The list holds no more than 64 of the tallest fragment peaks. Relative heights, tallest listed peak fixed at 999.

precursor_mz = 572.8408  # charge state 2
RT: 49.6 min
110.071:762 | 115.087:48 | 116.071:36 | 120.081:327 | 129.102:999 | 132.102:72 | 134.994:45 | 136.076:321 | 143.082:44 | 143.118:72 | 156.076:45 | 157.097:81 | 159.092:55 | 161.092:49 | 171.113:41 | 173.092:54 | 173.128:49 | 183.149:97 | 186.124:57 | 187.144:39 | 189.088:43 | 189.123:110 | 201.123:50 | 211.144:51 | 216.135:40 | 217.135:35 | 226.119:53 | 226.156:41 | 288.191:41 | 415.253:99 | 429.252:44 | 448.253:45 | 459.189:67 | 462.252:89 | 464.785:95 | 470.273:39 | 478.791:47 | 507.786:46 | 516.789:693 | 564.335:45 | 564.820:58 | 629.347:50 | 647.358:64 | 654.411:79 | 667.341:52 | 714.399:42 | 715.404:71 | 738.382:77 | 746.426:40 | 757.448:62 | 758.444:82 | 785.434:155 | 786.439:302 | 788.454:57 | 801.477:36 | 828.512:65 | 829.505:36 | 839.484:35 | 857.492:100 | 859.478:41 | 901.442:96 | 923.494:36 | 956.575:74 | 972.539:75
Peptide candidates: {"STKAKMPIVGL": "probable"}
Chemical formula: C51H93N13O14S; Precursor mass error: -1.3 ppm; Explained intensity: 14%; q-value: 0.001; Order not shown by the fragments: S1-T2, A4-M6, P7-I8
What each peak is: [(189.123, "y2+"), (857.492, "b8+"), (956.575, "b9+"), (132.102, "y1+"), (828.512, "y8+"), (647.358, "b6+"), (629.347, "b6-H2O+"), (161.092, "a2+"), (478.791, "b9++"), (564.335, "parent-NH3++"), (429.252, "b8++"), (189.088, "b2+"), (171.113, "y2-H2O+"), (288.191, "y3+"), (470.273, "b9-NH3++"), (829.505, "a8+"), (839.484, "b8-H2O+")]

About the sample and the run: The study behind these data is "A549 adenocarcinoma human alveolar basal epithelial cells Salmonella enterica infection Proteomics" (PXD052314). Organisms in this study: Escherichia coli and Homo sapiens. Sample details: strain: A549; material: cells. Prep note: protease digestion skipped. Setup: Orbitrap Exploris 480, HCD.